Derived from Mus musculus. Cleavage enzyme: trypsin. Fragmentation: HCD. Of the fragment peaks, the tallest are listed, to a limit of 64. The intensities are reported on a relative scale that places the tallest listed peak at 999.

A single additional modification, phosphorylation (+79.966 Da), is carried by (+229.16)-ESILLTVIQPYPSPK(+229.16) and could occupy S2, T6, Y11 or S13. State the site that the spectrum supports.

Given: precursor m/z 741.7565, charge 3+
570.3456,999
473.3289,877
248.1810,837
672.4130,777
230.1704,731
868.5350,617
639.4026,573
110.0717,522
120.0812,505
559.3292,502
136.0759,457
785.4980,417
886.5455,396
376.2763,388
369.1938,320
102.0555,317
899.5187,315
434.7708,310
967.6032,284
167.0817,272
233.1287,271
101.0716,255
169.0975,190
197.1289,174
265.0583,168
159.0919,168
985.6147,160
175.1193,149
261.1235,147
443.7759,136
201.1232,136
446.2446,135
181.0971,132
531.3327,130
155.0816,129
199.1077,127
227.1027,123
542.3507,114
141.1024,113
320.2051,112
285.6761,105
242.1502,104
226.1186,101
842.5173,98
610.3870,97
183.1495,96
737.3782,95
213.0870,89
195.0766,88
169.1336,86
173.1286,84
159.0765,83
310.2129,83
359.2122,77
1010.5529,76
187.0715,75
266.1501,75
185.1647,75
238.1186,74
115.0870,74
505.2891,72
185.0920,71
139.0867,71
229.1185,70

S13 accounts for y4^2 at 369.1938 and y4 at 737.3782, which Y11 cannot do. The assignment to S13 agrees with y4^2 at 369.1938, b6 at 886.5455 and b7 at 985.6147, while the assignment to T6 does not. The ions b3 at 559.3292, b4 at 672.4130 and b5 at 785.4980 fit S13 and not S2. Result: site S13, (+229.16)-ESILLTVIQPYPS(+79.97)PK(+229.16).

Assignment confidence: 0.99
Identified fragments: y2 at 473.3289 | b4 at 672.4130 | tag ion at 230.1704 | b6-18 at 868.5350 | y4-98 at 639.4026 | b3 at 559.3292 | imm(Y) at 136.0759 | b5 at 785.4980 | b6 at 886.5455 | y1 at 376.2763 | y4^2 at 369.1938 | imm(E) at 102.0555 | y6-98 at 899.5187 | b7-18 at 967.6032 | int(PY-28) at 233.1287 | imm(Q) at 101.0716 | int(PS(+79.97)) at 265.0583 | b7 at 985.6147 | int(PY) at 261.1235 | int(SI) at 201.1232 | b2 at 446.2446 | a3 at 531.3327 | y3-98 at 542.3507 | y4-98^2 at 320.2051 | int(IQ) at 242.1502 | int(QP) at 226.1186 | y4 at 737.3782 | int(SI-28) at 173.1286 | b1 at 359.2122